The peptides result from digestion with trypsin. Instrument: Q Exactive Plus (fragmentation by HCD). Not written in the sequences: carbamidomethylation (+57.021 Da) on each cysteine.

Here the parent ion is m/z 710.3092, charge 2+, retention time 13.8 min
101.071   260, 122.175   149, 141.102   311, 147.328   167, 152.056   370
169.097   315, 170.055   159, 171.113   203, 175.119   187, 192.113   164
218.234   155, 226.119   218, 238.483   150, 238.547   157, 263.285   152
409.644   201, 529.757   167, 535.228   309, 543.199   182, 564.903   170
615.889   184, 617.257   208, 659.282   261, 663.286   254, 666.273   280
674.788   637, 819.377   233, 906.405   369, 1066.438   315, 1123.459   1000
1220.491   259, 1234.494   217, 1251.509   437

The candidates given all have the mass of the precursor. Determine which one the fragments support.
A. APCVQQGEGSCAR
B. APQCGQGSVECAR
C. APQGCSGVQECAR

Option C: APQGCSGVQECAR. Matched b and y ions stand at 4 for A, 7 for B and 10 for C.

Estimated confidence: firm, 99%
Fragment matches:
101.07 Imm-Q
141.10 a_2+
169.10 b_2+
175.12 y_1+
226.12 internal-PQ
535.23 y_4+
617.26 y_11-H2O++
663.29 y_5+
666.27 y_12-NH3++
674.79 y_12++
819.38 y_7+
906.41 y_8+
1066.44 y_9+
1123.46 y_10+
1234.49 y_11-NH3+
1251.51 y_11+